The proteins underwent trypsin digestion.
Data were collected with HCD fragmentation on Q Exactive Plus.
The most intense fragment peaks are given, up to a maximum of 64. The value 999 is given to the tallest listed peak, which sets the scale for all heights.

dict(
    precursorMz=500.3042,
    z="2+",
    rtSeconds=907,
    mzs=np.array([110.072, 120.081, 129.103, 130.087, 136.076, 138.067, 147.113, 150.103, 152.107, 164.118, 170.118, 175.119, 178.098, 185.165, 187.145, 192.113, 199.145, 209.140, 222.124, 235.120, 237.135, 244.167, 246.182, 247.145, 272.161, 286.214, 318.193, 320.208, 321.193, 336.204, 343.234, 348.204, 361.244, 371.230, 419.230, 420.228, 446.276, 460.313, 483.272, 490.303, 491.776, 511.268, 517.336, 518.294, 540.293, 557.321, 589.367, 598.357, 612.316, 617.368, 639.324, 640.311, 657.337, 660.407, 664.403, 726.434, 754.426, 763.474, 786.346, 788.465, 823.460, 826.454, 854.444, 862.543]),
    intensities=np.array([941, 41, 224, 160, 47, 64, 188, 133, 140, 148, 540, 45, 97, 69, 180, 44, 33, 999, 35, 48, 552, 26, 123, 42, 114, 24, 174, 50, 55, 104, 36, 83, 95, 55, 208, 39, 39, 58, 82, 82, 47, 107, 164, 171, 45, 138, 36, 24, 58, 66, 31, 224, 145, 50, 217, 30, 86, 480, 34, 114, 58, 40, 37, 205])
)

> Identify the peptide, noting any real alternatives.
  HVVFGK(+86.04)VK (confidence 90%)

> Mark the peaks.
147.11,y1
246.18,y2
460.31,y3
517.34,y4
664.40,y5
763.47,y6
862.54,y7
237.14,b2
336.20,b3
483.27,b4
540.29,b5
754.43,b6
129.10,y1-H2O
130.09,y1-NH3
318.19,b3-H2O
209.14,a2
726.43,a6
199.15,VV internal
244.17,GK(+86.04)-CO internal
247.15,VF internal
272.16,GK(+86.04) internal
371.23,GK(+86.04)V internal
419.23,FGK(+86.04) internal
110.07,immonium H
120.08,immonium F

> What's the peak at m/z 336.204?
m/z 336.204 is labelled b3, which refers to the first 3 residues (HVV), charge 1+.

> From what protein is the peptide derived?
Peptidyl-prolyl cis-trans isomerase A (Ppia, P17742), residues 126 to 133.

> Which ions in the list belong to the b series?
b2, b3, b4, b5 and b6.

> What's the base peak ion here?
Ion: a2. m/z: 209.140. Corresponds to the first 2 residues (HV), charge 1+, minus CO.